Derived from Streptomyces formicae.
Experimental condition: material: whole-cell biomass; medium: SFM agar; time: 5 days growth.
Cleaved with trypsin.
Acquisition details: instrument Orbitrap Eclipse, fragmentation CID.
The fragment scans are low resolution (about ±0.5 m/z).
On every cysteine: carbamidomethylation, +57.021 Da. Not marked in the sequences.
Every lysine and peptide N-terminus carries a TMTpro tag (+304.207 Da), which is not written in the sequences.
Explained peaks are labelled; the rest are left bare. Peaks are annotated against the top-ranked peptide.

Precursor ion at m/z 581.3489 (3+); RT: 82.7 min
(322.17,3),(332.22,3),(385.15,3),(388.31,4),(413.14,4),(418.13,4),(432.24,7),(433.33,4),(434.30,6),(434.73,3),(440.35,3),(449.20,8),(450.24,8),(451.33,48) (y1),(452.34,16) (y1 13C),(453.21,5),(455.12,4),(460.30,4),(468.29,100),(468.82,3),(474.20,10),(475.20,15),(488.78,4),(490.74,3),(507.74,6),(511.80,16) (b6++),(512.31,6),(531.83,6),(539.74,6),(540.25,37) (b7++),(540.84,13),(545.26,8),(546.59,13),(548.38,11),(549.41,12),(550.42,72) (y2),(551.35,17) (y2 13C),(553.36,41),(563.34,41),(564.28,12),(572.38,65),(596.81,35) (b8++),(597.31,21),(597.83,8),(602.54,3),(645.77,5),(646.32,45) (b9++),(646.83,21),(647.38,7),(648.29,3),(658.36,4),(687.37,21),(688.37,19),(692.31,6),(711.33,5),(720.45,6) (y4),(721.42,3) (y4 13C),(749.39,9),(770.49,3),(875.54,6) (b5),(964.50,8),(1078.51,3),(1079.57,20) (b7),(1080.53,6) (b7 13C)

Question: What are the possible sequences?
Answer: VLDENFGIVK
Posterior probability: 0.99